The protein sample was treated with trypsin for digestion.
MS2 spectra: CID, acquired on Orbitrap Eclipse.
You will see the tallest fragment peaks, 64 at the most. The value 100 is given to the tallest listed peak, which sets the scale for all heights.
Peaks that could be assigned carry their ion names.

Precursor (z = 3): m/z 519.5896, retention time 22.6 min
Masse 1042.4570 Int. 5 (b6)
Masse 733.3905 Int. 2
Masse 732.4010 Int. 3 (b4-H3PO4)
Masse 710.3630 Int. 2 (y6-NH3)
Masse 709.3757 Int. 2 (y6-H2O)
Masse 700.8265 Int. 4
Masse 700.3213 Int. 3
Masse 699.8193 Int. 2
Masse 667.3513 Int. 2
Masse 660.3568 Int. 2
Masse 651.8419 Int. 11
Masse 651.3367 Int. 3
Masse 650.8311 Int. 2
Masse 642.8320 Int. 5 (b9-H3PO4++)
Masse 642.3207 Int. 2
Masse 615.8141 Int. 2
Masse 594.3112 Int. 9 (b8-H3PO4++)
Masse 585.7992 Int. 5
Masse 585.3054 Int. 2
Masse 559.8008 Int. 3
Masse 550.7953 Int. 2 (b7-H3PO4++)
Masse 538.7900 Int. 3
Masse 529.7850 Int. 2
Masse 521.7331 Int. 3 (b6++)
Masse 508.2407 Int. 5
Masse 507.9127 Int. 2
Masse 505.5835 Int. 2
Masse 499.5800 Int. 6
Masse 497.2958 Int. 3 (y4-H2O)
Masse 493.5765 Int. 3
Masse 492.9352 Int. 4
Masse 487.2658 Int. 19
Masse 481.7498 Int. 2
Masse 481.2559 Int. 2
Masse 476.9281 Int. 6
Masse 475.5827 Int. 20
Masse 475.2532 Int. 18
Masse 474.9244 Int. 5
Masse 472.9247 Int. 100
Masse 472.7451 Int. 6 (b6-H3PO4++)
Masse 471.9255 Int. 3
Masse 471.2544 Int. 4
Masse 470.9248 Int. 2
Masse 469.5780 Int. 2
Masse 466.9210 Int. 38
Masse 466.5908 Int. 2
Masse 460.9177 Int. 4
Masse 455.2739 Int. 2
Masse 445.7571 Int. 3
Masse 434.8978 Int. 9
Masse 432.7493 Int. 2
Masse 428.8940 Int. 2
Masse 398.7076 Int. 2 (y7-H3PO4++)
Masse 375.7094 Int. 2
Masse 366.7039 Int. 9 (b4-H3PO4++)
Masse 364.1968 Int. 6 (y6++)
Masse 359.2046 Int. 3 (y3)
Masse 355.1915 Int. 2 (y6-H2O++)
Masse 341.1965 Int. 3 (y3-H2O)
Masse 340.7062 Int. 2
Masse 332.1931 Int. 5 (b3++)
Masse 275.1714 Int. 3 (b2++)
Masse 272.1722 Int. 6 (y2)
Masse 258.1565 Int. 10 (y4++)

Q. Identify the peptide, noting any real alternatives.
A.
1) (tmt)-YRNS(ph)PDRSPR | 0.99

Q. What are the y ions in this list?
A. y2, y3, y4 and y6.

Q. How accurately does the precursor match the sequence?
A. A theoretical m/z of 519.5893 puts the error at +0.7 ppm.

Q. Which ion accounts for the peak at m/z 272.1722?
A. Assignment for m/z 272.1722: y2, i.e. the last 2 residues (PR), charge 1+.

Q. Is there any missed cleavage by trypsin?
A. 2 in total, after R2 and R7.